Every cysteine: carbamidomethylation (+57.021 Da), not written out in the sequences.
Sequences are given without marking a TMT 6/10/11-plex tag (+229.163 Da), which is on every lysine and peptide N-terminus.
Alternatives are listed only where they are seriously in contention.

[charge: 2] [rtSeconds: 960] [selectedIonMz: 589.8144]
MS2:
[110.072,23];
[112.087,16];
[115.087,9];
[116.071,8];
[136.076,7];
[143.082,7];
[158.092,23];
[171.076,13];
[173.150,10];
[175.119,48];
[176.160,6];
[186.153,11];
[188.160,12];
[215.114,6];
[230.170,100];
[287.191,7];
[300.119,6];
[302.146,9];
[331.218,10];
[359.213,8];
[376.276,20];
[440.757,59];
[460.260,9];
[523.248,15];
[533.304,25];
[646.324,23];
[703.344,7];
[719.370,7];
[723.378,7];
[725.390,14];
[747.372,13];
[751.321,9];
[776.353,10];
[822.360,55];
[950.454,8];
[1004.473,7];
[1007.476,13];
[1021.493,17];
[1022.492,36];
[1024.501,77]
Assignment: TEADTISGR, probability 99%
Elemental formula: C45[13C]4H84N13[15N]O19 | Calculated monoisotopic mass: 1177.6142 Da | Mass error: +0.1 ppm | Backbone bonds with an ion: 5 of 8 | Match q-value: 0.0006 | Protein's organism: Homo sapiens | Measured neutral mass: 1177.614 Da | Residues the ladder does not order: A3-D4, I6-G8
Identified fragments:
112.09  imm R-NH3
158.09  y1-NH3
175.12  y1
215.11  y2-NH3
230.17  intact tag
302.15  y3-NH3
331.22  b1
460.26  b2
533.30  y5
646.32  b4
719.37  y7
747.37  b5

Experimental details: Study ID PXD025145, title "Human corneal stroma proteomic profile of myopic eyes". Sample organism: Homo sapiens. Cross-sectional case-control study comparing the corneal stroma proteome of eyes with low versus high myopia, using lenticules removed during small incision lenticule extraction surgery. Nine eyes per group were pooled into three mixtures per group, labelled with TMT and analysed together in one multiplex split into fractions; key proteins were validated by PRM. Conditions of this sample: run type: fraction series; material: corneal stroma tissue (surgical lenticule); clinical group: myopia; tmt channels: low myopia (3 pools) and high myopia (3 pools); fraction: fraction 2. The digest was prepared with trypsin. Run on Q Exactive, fragmented with HCD.